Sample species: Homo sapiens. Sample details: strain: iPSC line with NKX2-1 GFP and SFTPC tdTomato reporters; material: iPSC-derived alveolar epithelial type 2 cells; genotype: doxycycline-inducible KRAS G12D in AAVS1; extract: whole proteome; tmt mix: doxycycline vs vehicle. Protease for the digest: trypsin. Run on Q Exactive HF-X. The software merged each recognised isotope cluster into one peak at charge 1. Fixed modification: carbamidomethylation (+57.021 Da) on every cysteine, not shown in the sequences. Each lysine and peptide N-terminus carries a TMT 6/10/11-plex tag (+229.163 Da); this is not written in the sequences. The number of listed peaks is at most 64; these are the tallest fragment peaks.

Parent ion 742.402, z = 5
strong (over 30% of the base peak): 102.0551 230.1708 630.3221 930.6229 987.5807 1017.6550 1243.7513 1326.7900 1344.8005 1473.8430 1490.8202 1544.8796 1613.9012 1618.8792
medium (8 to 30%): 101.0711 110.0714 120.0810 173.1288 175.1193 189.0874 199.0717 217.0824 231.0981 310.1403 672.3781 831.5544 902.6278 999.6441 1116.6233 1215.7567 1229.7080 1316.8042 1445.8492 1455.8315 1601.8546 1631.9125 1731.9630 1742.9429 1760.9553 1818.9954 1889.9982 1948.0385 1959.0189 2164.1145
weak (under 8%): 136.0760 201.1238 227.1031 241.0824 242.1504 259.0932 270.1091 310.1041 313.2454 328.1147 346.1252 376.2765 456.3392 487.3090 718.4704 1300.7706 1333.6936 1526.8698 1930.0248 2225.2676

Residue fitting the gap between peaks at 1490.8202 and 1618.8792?
The separation is 128.0590, consistent with glutamine (Q) at residue mass 128.0586.

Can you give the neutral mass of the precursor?
The neutral mass is 3706.974 Da, from (m/z − 1.00728) × 5.

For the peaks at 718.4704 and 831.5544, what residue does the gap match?
The match is leucine or isoleucine (L/I): gap 113.0840, residue mass 113.0841.

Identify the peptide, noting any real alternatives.
1) MKLVSPETEASEESLQFNLEKPATGER (high)

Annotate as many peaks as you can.
y1 = 175.1193; y6 = 630.3221; y7 = 987.5807; y8 = 1116.6233; y9 = 1229.7080; y10++ = 672.3781; y11 = 1490.8202; y12 = 1618.8792; y13 = 1731.9630; y14 = 1818.9954; y15 = 1948.0385; y17 = 2164.1145; b2 = 718.4704; b3 = 831.5544; b4 = 930.6229; b5 = 1017.6550; b7 = 1243.7513; b8 = 1344.8005; b9 = 1473.8430; b10 = 1544.8796; b11 = 1631.9125; b12 = 1760.9553; b13 = 1889.9982; y12-NH3 = 1601.8546; y15-H2O = 1930.0248; b5-H2O = 999.6441; b8-H2O = 1326.7900; b9-H2O = 1455.8315; b10-H2O = 1526.8698; b11-H2O = 1613.9012; b12-H2O = 1742.9429; b14-H2O = 1959.0189; a4 = 902.6278; a7 = 1215.7567; a8 = 1316.8042; a9 = 1445.8492; internal SL-CO = 173.1288; internal SE-CO = 189.0874; internal SE-H2O = 199.0717; internal SL = 201.1238; internal SE = 217.0824; internal PE = 227.1031; internal ET = 231.0981; internal EE-H2O = 241.0824; internal LQ = 242.1504; internal EE = 259.0932; internal SEE-H2O = 328.1147; internal SEE = 346.1252; internal EK = 487.3090; immonium Q = 101.0711; immonium E = 102.0551; immonium F = 120.0810; tag ion = 230.1708

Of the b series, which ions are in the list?
b2, b3, b4, b5, b7, b8, b9, b10, b11, b12 and b13.

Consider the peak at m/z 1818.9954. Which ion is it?
m/z 1818.9954, ion y14, the last 14 residues (SLQFNLEKPATGER), charge 1+.

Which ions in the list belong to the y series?
y1, y6, y7, y8, y9, y10, y11, y12, y13, y14, y15 and y17.

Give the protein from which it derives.
TP53-binding protein 1 (TP53BP1, Q12888), residues 989 to 1015.